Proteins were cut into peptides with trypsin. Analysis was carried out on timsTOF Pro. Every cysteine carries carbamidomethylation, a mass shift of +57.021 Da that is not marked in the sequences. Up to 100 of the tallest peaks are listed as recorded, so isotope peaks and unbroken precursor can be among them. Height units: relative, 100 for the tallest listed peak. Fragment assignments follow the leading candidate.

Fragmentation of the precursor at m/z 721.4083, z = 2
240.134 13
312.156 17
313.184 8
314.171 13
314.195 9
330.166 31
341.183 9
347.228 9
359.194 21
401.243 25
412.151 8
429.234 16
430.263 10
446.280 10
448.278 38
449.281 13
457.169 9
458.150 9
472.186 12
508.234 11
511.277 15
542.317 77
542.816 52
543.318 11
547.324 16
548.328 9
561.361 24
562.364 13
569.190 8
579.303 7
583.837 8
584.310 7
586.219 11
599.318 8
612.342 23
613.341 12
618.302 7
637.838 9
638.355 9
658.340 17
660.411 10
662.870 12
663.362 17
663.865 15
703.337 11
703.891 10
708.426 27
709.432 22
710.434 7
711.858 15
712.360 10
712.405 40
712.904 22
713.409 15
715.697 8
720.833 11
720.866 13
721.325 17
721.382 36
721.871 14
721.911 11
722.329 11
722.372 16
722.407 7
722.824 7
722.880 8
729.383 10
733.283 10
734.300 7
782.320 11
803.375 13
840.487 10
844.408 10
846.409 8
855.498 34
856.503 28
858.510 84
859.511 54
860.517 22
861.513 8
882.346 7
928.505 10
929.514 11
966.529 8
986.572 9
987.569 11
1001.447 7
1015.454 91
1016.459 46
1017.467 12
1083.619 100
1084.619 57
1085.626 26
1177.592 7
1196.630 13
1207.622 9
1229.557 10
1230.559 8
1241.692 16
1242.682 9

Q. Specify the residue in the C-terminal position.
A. Residue: lysine (K).

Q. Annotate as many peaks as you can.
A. 446.28 is y3 +WLK; 547.32 is y4 +T; 660.41 is y5 +L; 858.51 is y7 +PT; 986.57 is y8 +Q; 1083.62 is y9 +P; 542.32 is y9(2+); 1241.69 is y11 +GT; 359.19 is b4; 584.31 is b6 +PQ; 840.49 is y7-H2O; 583.84 is y10-H2O(2+); 612.34 is y11-H2O(2+); 662.87 is y12-H2O(2+); 663.36 is y12-NH3(2+); 240.13 is b3-H2O; 341.18 is b4-H2O; 712.41 is p-H2O(2+); 599.32 is int(PTLTW); 638.36 is int(PQPTLT); 542.82 is y9(2+) 13C; 543.32 is y9(2+) 13C2; 548.33 is y4 13C; 663.87 is y12-NH3(2+) 13C; 712.90 is p-H2O(2+) 13C; 713.41 is p-H2O(2+) 13C2; 859.51 is y7 13C; 860.52 is y7 13C2; 861.51 is y7 13C3; 987.57 is y8 13C; 1084.62 is y9 13C; 1085.63 is y9 13C2

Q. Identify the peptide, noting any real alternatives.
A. VTGTPQPTLTWLK, probability 0.99

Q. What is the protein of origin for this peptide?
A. Ig-like domain-containing protein (XAT740_LOCUS19647, A0A814QZZ7, Adineta ricciae), residues 3001 to 3013 (shared; other genes: 2).

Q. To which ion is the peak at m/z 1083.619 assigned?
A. m/z 1083.619 represents y9, namely the last 9 residues (PQPTLTWLK), charge 1+.